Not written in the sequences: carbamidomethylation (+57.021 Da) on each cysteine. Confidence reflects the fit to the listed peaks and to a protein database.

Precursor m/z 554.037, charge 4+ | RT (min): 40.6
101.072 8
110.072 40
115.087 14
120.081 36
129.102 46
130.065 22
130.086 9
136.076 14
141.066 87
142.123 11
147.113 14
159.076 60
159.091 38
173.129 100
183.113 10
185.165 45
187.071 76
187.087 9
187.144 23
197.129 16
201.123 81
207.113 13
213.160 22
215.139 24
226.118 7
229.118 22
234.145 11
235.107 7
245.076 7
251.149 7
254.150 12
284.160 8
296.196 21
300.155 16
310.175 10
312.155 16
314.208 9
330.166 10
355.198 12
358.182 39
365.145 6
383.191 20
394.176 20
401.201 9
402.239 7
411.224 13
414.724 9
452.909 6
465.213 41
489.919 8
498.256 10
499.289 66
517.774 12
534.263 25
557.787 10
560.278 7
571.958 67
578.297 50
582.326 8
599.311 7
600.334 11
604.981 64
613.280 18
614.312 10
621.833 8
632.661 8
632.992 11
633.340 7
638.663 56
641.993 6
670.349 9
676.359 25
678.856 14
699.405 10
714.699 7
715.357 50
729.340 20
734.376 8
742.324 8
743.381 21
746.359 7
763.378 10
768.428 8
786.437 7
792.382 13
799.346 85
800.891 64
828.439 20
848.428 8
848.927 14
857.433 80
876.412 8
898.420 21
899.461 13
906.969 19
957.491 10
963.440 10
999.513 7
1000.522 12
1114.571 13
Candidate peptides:
#1 ADLTVLDENKNTALHLACSK	99%
Modifications: only the fixed ones
Elemental formula: C93H157N27O33S
Calculated mass: 2212.1158 Da
Intensity explained: 67%
Bond coverage: 18 of 19
Source protein: Serine/threonine-protein phosphatase 6 regulatory ankyrin repeat subunit C (ANKRD52, Q8NB46)
Residues: 916-935
Observed mass: 2212.119 Da
Order taken from the database: T12-A13
Assignments:
m/z 110.072: immonium H
m/z 129.102: y1-H2O
m/z 130.086: y1-NH3
m/z 147.113: y1
m/z 159.076: a2
m/z 173.129: internal-TV-CO
m/z 183.113: internal-TV-H2O
m/z 185.165: internal-VL-CO
m/z 187.071: b2
m/z 187.144: internal-LT-CO
m/z 197.129: internal-LT-H2O
m/z 201.123: internal-TV
m/z 213.160: internal-VL
m/z 215.139: internal-LT
m/z 229.118: internal-DL
m/z 234.145: y2
m/z 245.076: internal-DE
m/z 251.149: internal-LH
m/z 296.196: internal-LTV-H2O
m/z 300.155: b3
m/z 312.155: internal-DLT-H2O
m/z 314.208: internal-LTV
m/z 330.166: internal-DLT
m/z 358.182: y6²⁺
m/z 383.191: b4-H2O
m/z 394.176: y3
m/z 401.201: b4
m/z 414.724: y7²⁺
m/z 452.909: y12³⁺
m/z 465.213: y4
m/z 534.263: y14³⁺
m/z 557.787: y10²⁺
m/z 571.958: y15³⁺
m/z 578.297: y5
m/z 604.981: y16³⁺
m/z 621.833: y11²⁺
m/z 638.663: y17³⁺
m/z 670.349: y12-NH3²⁺
m/z 676.359: y18³⁺
m/z 678.856: y12²⁺
m/z 714.699: y19³⁺
m/z 715.357: y6
m/z 734.376: y13-H2O²⁺
m/z 743.381: y13²⁺
m/z 792.382: y14-NH3²⁺
m/z 800.891: y14²⁺
m/z 828.439: y7
m/z 848.428: y15-H2O²⁺
m/z 848.927: y15-NH3²⁺
m/z 857.433: b8
m/z 906.969: y16²⁺
m/z 957.491: y17²⁺
m/z 1000.522: y9
m/z 1114.571: y10

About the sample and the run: Sample origin: Homo sapiens. Sample conditions: strain: HEK293T; medium: DMEM with 10% fetal calf serum and 2 mM glutamine; method: Q Exactive, HCD, label-free. Digest: trypsin. The spectra were recorded with HCD fragmentation.